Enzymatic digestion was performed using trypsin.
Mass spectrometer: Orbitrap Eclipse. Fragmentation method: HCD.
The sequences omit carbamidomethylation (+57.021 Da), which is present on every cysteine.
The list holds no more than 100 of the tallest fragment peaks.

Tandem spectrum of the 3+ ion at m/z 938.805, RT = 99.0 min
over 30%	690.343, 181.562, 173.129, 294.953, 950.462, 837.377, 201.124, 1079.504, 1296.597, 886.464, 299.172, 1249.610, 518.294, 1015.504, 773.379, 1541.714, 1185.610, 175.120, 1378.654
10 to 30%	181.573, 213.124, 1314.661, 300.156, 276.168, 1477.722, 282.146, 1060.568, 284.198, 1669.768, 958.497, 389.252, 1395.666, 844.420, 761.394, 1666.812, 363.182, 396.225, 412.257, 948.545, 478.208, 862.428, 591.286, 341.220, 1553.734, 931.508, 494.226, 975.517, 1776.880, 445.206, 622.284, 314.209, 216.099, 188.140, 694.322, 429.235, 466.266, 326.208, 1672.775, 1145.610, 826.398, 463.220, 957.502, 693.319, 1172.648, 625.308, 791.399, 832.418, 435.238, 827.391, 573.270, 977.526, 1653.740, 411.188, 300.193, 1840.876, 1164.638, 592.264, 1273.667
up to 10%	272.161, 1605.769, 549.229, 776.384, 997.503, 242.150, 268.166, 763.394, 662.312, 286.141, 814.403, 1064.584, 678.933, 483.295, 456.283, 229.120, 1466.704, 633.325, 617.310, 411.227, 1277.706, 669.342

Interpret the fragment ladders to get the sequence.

For the precursor at m/z 938.805 in charge state 3+, the neutral mass is 2813.393 Da.

From a start of water plus a proton (19.018), the y ions read from the C-terminal end:
y1 175.120: +156.102 = R
y2 276.168: +101.048 = T
y3 389.252: +113.084 = L/I
y4 518.294: +129.042 = E
y5 633.325: +115.031 = D
y7 837.377: +204.052 = a gap consistent with G + M(+15.99)
y8 950.462: +113.085 = L/I
y9 1079.504: +129.042 = E
y? 1249.610: +170.106 = a gap consistent with A + V, or G + L/I
y? 1378.654: +129.044 = E
y? 1541.714: +163.060 = Y
y? 1669.768: +128.054 = Q
End of the y ladder to MH+: 1144.63 = a gap that this step does not resolve

b series from the N-terminal end, starting value H+ (1.007):
b2 201.124: +200.117 = a gap consistent with L/I + S, or T + V
b3 314.209: +113.085 = L/I
b4 429.235: +115.026 = D
b6 690.343: +261.108 = a gap consistent with F + N
b7 791.399: +101.056 = T
b8 862.428: +71.029 = A
b9 975.517: +113.089 = L/I
b? 1145.610: +170.093 = a gap consistent with A + V, or G + L/I
b? 1273.667: +128.057 = Q

Together the steps give [gap 200.117]LD[gap 261.108]TAL[gap 170.093]QYE[gap 170.106]EL[gap 204.052]DELTR, with each open stretch written as its mass. Read L as L or I.

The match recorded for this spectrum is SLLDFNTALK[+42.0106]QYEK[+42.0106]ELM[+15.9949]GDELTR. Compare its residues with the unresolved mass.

200.117: SL, 200.116 by calculation
261.108: FN, 261.111 by calculation
170.093: K[+42.0106], 170.106 by calculation
170.106: K[+42.0106], 170.106 by calculation
204.052: M[+15.9949]G, 204.057 by calculation
Calculated mass 2813.379 Da; observed 2813.393 Da.

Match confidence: very likely
Peaks accounted for: a2 173.129 | y1 175.120 | b2 201.124 | int NT 216.099 | int LD 229.120 | int EK[+42.0106]-CO 272.161 | y2 276.168 | int EK[+42.0106]-H2O 282.146 | int LK[+42.0106] 284.198 | int K[+42.0106]Q 299.172 | int EK[+42.0106] 300.156 | b3 314.209 | y3 389.252 | b4-H2O 411.227 | int LK[+42.0106]Q 412.257 | b4 429.235 | int YEK[+42.0106]-H2O 445.206 | int TALK[+42.0106] 456.283 | int YEK[+42.0106] 463.220 | int ALK[+42.0106]Q 483.295 | y4 518.294 | int YEK[+42.0106]E 592.264 | y10++ 625.308 | y5 633.325 | b6 690.343 | b7-H2O 773.379 | b7 791.399 | y13-H2O++ 826.398 | y7 837.377 | b8-H2O 844.420 | b8 862.428 | y8-CH4SO 886.464 | y8 950.462 | b9-H2O 957.502 | b9-NH3 958.497 | b9 975.517 | y9-CH4SO 1015.504 | y9 1079.504 | b10 1145.610 | y10-CH4SO 1185.610 | y10 1249.610 | b11 1273.667 | y11-CH4SO 1314.661 | y11 1378.654 | y12-CH4SO 1477.722 | y12 1541.714 | y13-CH4SO 1605.769 | y13 1669.768